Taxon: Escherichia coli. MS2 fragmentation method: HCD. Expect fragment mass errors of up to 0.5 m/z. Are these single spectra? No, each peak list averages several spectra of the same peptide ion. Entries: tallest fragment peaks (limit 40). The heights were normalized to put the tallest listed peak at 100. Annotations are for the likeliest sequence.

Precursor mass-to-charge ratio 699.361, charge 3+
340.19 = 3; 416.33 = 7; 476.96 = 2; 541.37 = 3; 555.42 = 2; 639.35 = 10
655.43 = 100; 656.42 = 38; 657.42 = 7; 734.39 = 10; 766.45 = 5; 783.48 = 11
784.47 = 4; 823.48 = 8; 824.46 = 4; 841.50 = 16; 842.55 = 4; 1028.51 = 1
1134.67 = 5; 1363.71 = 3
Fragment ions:
655.43 → y6
783.48 → y7
1134.67 → y10
734.39 → b6
416.33 → b7(2+)
555.42 → b9(2+)
541.37 → y5-17
766.45 → y7-17
823.48 → y8-17
340.19 → b3-18
656.42 → y6 iso1
784.47 → y7 iso1
824.46 → y8-17 iso1
Plausible peptides:
1) NDQL[+6.0201]KEPMFFGQPVNVAR	probable
Modifications: a heavy SILAC label on L4
Chemical formula: C87[13C]6H144N26O27S
From protein: Ribonucleoside-diphosphate reductase 1 subunit beta (nrdB, P69924)
Organism: Escherichia coli